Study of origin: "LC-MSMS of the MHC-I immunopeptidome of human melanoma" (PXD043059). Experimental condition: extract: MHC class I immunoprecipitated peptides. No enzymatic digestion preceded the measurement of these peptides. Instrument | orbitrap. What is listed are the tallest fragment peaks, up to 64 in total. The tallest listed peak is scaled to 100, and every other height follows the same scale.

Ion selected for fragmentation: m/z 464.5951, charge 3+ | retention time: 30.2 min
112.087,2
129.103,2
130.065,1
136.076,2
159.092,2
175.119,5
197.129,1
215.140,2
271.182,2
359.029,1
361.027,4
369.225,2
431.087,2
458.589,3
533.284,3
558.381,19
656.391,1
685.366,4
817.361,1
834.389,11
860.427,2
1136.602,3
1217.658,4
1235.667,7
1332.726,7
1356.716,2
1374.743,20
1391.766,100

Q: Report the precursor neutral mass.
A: 1390.763 Da, from (m/z − 1.00728) × 3.

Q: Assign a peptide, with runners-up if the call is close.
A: RVYNWDVKRR
How sure: confident, 99%
Could also be: none

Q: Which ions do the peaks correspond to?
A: 1391.766 is precursor | 558.381 is y4 | 834.389 is b6 | 1235.667 is y9 | 175.119 is y1 | 1217.658 is b9 | 533.284 is b4 | 458.589 is precursor-H2O 3+ | 1136.602 is y8 | 159.092 is imm. W | 271.182 is y4-NH3 2+ | 112.087 is imm. R-NH3 | 136.076 is imm. Y | 817.361 is b6-NH3 | 656.391 is y5-NH3

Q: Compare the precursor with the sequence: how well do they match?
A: The expected m/z is 464.5933, making the error +3.8 ppm.

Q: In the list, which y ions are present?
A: y1, y4, y8 and y9.

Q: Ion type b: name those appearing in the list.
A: b4, b6 and b9.

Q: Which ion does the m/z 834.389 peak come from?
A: What appears at m/z 834.389 is b6, namely the first 6 residues (RVYNWD), charge 1+.